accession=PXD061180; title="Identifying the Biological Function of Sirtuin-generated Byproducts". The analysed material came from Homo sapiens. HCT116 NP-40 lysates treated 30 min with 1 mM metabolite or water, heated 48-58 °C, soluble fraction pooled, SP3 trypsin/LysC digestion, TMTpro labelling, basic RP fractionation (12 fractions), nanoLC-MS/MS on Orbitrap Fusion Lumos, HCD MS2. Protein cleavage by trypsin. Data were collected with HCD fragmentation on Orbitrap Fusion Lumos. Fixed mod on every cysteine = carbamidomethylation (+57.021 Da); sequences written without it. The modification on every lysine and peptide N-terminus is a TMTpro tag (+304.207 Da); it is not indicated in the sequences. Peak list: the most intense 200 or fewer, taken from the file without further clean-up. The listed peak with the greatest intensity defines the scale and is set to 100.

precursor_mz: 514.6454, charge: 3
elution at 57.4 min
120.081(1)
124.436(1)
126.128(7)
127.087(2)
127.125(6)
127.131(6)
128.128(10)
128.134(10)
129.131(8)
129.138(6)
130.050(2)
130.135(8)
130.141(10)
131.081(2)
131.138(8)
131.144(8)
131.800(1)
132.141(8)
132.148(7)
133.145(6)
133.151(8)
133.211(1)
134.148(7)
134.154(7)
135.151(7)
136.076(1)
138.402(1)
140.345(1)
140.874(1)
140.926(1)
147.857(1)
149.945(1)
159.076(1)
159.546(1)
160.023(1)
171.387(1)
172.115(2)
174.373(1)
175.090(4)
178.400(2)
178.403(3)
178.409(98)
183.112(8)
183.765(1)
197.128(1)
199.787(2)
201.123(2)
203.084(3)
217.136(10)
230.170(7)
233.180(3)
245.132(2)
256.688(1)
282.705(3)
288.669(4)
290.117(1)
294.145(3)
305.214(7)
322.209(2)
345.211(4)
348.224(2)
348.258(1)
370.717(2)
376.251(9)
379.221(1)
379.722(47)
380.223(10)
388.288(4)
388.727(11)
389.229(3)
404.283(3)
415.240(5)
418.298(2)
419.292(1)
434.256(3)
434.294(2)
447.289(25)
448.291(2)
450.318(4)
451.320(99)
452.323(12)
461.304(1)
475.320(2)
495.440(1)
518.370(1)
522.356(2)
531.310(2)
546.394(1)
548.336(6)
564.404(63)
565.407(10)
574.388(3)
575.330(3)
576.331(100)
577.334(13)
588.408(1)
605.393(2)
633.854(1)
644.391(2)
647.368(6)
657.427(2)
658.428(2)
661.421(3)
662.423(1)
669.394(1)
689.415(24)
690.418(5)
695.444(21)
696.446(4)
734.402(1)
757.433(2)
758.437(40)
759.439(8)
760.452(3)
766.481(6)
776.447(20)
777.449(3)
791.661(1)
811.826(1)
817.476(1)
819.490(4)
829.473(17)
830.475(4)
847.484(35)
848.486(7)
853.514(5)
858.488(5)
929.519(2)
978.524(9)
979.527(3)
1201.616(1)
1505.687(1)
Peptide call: AAEISAMLK
Confidence: 99%
Mods: only the fixed ones
Calculated mass: 1540.9144 Da
Explained intensity: 72%
Bonds covered: 8 of 8
Source protein: Ribonucleases P/MRP protein subunit POP1 (POP1, Q99575)
Protein positions: 112-120
Protein's organism: Homo sapiens
Order not shown by the fragments: none
Assignments: 126.128 (reporter) | 127.125 (reporter) | 127.131 (reporter) | 128.128 (reporter) | 128.134 (reporter) | 129.131 (reporter) | 129.138 (reporter) | 130.135 (reporter) | 130.141 (reporter) | 131.081 (int. SA-28) | 131.138 (reporter) | 131.144 (reporter) | 132.141 (reporter) | 132.148 (reporter) | 133.145 (reporter) | 133.151 (reporter) | 134.148 (reporter) | 134.154 (reporter) | 135.151 (reporter) | 159.076 (int. SA) | 175.090 (int. AM-28) | 183.112 (int. IS-18) | 201.123 (int. IS) | 203.084 (int. AM) | 217.136 (int. ML-28) | 245.132 (int. ML) | 282.705 (y2^2) | 290.117 (int. SAM) | 305.214 (tag ion) | 348.224 (y3^2) | 348.258 (a1) | 376.251 (b1) | 419.292 (a2) | 434.294 (y1-17) | 447.289 (b2) | 448.291 (b2+i) | 451.320 (y1) | 452.323 (y1+i) | 546.394 (y2-18) | 548.336 (a3) | 564.404 (y2) | 565.407 (y2+i) | 575.330 (y8-17^2) | 576.331 (b3) | 577.334 (b3+i) | 661.421 (a4) | 662.423 (a4+i) | 689.415 (b4) | 690.418 (b4+i) | 695.444 (y3) | 696.446 (y3+i) | 758.437 (b5-18) | 759.439 (b5-18+i) | 766.481 (y4) | 776.447 (b5) | 777.449 (b5+i) | 819.490 (a6) | 829.473 (b6-18) | 830.475 (b6-18+i) | 847.484 (b6) | 848.486 (b6+i) | 853.514 (y5) | 978.524 (b7) | 979.527 (b7+i)